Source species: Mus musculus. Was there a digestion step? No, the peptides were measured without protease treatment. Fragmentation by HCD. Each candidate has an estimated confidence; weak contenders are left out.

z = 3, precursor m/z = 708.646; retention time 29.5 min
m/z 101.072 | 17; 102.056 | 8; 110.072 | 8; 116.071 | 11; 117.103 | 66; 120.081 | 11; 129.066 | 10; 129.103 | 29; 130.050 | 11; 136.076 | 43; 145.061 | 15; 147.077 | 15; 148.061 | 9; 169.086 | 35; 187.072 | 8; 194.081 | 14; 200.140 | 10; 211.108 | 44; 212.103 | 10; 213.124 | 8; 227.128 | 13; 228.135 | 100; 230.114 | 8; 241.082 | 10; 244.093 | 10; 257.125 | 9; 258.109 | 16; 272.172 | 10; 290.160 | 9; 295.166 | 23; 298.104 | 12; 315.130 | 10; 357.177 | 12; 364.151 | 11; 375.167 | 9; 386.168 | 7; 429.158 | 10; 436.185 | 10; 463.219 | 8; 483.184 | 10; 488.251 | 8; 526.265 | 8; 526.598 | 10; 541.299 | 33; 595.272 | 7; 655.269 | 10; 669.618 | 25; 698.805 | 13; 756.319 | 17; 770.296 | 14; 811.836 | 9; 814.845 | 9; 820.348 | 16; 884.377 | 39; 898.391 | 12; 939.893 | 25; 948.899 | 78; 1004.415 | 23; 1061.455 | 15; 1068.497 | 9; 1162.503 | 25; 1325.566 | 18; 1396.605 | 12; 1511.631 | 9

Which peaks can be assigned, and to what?
655.269  y5
770.296  y6 +D
898.391  y7 +K
1061.455  y8 +Y
1162.503  y9 +T
1325.566  y10 +Y
1396.605  y11 +A
698.805  y11^2
1511.631  y12 +D
756.319  y12^2
820.348  y13^2 +Q
884.377  y15^2 +GA
948.899  y16^2 +E
228.135  b2 +VQ
357.177  b3 +E
811.836  y13-17^2
939.893  y16-18^2
1004.415  y17-17^2
211.108  b2-17
200.140  a2
129.066  int(GA)
187.072  int(EG)
230.114  int(QE-28)
244.093  int(QD)
257.125  int(GAQ)
258.109  int(QE)
315.130  int(QEG)
386.168  int(QEGA)
101.072  imm(Q)
102.056  imm(E)
136.076  imm(Y)

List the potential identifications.
VQEGAQDAYTYKDRDDYS
Confidence: 99%
Competing matches: -

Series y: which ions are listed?
y5, y6, y7, y8, y9, y10, y11, y12, y13, y15 and y16.

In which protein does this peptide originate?
Vesicular glutamate transporter 2 (Slc17a6, Q8BLE7), residues 565 to 582.